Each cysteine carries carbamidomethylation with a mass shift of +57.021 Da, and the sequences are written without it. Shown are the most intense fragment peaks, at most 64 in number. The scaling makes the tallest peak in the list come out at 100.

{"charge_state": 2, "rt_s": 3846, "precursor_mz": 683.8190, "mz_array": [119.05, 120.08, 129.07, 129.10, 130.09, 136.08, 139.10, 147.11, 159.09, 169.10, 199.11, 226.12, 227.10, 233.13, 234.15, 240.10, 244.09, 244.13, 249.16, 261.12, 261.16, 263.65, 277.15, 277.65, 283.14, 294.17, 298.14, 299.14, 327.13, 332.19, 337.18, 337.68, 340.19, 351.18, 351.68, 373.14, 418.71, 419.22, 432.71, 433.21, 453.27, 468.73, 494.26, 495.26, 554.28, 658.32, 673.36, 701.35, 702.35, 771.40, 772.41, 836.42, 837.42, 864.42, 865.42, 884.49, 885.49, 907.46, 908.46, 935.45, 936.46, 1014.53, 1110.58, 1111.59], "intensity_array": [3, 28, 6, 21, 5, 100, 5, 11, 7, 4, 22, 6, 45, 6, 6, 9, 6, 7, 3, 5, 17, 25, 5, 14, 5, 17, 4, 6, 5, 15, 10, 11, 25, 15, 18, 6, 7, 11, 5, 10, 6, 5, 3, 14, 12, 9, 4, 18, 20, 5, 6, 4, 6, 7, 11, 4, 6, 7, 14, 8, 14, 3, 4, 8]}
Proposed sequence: [Acetyl]-SQDWNTVM[Oxidation]ISK, probability 90%
Modified residues: acetylation on the N-terminus and oxidation on M8
Monoisotopic mass: 1365.6235 Da
Precursor mass error: -0.0 ppm
Explained intensity: 9%
Backbone bonds with an ion: 4 of 10
Source protein: Flagellar associated protein, transcriptional coactivator-like protein (Esi_0061_0121, D8LR14)
Precursor neutral mass: 1365.623 Da
Order not fixed by the main ion series: S1-D3, W4-V7, M8-I9
Peak labels: y1-H2O (129.10) | y1-NH3 (130.09) | y1 (147.11) | Imm-W (159.09) | y2 (234.15) | b2-H2O (240.10) | b3 (373.14) | y4 (494.26)
Probable second peptide in the scan: RHPYFYAPELLYYANK, 3+, precursor 682.35. Ions: y2 (261.16) | b2 (294.17) | y3 (332.19) | y4 (495.26) | b4 (554.28) | y5 (658.32) | b5 (701.35) | y6 (771.40) | b6 (864.42) | y7 (884.49) | b7 (935.45) | y9 (1110.58)

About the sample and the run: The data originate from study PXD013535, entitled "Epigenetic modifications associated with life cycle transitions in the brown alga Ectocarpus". Material from Ectocarpus siliculosus was analysed. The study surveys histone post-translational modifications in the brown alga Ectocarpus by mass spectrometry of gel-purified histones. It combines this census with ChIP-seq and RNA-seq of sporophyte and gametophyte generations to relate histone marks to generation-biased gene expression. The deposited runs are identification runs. Conditions of this sample: strain: Ec32; material: histones from isolated nuclei; extract: acid-extracted histones, SDS-PAGE gel band, protease digest. Proteolytic enzyme: trypsin. The fragmentation method was HCD, and the measurements were made on Q Exactive HF-X.